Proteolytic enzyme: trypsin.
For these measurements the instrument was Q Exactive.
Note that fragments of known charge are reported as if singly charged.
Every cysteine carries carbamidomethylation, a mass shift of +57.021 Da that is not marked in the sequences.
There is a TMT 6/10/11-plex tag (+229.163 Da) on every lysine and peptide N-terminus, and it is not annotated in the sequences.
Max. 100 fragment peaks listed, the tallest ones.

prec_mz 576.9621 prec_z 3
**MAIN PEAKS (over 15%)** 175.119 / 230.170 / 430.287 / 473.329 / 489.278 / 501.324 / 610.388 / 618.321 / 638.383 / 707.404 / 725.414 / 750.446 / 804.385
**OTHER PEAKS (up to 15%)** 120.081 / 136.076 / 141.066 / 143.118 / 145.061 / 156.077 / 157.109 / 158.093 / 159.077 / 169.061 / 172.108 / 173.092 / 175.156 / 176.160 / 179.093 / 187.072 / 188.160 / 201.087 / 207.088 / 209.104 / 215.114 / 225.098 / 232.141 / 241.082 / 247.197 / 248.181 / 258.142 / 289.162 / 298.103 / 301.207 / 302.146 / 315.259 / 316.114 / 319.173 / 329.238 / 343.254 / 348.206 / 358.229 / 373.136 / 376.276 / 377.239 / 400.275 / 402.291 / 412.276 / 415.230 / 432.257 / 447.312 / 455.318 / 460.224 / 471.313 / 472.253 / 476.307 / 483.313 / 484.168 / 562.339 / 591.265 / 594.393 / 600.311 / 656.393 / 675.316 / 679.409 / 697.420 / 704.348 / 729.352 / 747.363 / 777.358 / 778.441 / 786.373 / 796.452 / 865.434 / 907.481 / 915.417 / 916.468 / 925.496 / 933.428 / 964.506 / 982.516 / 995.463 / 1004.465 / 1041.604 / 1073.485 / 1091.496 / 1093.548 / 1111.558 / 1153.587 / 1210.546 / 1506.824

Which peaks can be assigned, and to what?
141.07: int(SA-18)
145.06: int(SG)
157.11: y1-18
158.09: y1-17
159.08: int(SA)
169.06: int(EG-18)
173.09: int(AE-28)
175.12: y1
187.07: int(EG)
201.09: int(AE)
207.09: int(HS-18)
209.10: int(AH)
215.11: y2-17
225.10: int(HS)
230.17: intact tag
232.14: y2
298.10: int(EGE-18)
302.15: y3-17
315.26: a1
316.11: int(EGE)
319.17: y3
343.25: b1
373.14: int(GEEG)
402.29: a2
412.28: b2-18
415.23: y4-17
430.29: b2
432.26: y4
472.25: y5-17
473.33: a3
483.31: b3-18
489.28: y5
501.32: b3
600.31: y6-18
610.39: a4
618.32: y6
638.38: b4
697.42: a5
707.40: b5-18
725.41: b5
729.35: y7-18
747.36: y7
778.44: b6-18
786.37: y8-18
796.45: b6
804.39: y8
907.48: b7-18
915.42: y9-18
925.50: b7
933.43: y9
964.51: b8-18
982.52: b8
1004.47: y10
1073.49: y11-18
1091.50: y11
1093.55: b9-18
1111.56: b9
1210.55: y12-18

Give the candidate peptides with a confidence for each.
{"LSAHSAEGEEGLSGR": 0.99}

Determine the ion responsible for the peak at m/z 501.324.
It is b3 at m/z 501.324: the first 3 residues (LSA), charge 1+.

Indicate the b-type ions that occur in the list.
b1, b2, b3, b4, b5, b6, b7, b8 and b9.

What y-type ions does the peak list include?
y1, y2, y3, y4, y5, y6, y7, y8, y9, y10 and y11.

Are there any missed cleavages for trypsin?
None were missed.